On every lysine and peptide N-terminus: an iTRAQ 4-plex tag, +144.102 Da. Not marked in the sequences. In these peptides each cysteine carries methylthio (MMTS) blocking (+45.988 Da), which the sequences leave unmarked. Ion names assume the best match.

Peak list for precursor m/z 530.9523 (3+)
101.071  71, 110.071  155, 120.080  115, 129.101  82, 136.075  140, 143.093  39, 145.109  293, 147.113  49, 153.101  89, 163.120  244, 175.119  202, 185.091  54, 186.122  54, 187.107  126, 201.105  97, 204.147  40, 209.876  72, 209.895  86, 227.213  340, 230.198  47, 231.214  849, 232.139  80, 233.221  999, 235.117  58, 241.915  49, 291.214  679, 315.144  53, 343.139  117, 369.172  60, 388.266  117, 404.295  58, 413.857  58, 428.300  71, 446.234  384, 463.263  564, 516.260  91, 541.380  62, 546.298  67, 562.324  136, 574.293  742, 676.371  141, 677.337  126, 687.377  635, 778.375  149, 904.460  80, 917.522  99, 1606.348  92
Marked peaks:
* 291.214 = y1 +K
* 463.263 = y3 +GD
* 562.324 = y4 +V
* 676.371 = y5 +N
* 904.460 = y7 +PM
* 232.139 = b1 +S
* 446.234 = b3 +VD
* 574.293 = b4 +Q
* 687.377 = b5 +L
* 204.147 = a1
* 546.298 = a4
* 343.139 = internal-PMN
* 101.071 = Imm-Q
* 145.109 = whole tag
Leading candidate: SVDQLPMNVGDK
Confidence: almost certain, 99%
Molecular formula: C62[13C]6H115N17[15N]2O22S
Theoretical neutral mass: 1589.8327 Da
Error: +1.5 ppm
Explained intensity: 45%
Cleavages seen: 8 of 11
Precursor neutral mass: 1589.835 Da
Stretches of unproven order: V2-D3, P6-M7, G10-D11

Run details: The study's record names Triticum aestivum and Triticum turgidum subsp. durum. Conditions of this sample: material: wholemeal flour (grain); extract: total extractable protein (50% 1-propanol, Tris-HCl, DTT), tryptic peptides; itraq mix: control cultivar (114, 116) and ATI-silenced line (115, 117). Enzyme: trypsin. Recorded on Q Exactive HF.